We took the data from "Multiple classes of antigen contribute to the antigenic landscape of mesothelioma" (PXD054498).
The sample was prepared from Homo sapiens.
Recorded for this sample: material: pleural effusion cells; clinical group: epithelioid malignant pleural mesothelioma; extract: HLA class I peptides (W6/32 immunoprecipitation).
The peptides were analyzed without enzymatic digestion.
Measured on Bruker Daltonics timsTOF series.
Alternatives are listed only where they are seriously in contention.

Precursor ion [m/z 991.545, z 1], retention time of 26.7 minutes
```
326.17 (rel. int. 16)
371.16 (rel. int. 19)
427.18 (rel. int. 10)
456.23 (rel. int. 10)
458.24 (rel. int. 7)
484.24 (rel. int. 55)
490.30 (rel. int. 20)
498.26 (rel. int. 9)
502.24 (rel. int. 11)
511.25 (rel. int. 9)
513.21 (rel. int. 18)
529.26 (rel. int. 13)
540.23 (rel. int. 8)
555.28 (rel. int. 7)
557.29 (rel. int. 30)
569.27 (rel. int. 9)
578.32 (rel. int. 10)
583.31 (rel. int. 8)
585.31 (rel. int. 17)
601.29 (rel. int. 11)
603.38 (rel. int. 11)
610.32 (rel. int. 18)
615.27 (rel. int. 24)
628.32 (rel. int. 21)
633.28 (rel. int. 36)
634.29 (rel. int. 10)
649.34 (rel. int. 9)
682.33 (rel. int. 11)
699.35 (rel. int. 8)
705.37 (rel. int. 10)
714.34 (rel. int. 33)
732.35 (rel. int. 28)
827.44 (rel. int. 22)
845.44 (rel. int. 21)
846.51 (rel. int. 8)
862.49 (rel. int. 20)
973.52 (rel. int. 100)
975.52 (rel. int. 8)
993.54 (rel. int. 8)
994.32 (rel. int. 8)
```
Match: ETGTLMVLK
Conf.: 99%
Could also be: none in contention
Mods: none | Matched intensity: 43% | Species: Homo sapiens | Residues whose order the peaks leave open: T2-T4, L8-K9
Fragment ions:
| m/z | ion |
|---|---|
| 490.30 | y4+ |
| 603.38 | y5+ |
| 862.49 | y8+ |
| 502.24 | b5+ |
| 633.28 | b6+ |
| 732.35 | b7+ |
| 484.24 | b5-H2O+ |
| 615.27 | b6-H2O+ |
| 973.52 | precursor-H2O+ |
Another precursor seems to contribute: ETIANVAKF (1+), giving y5+ 578.32, b6+ 628.32, y6+ 649.34, b7+ 699.35, b8+ 827.44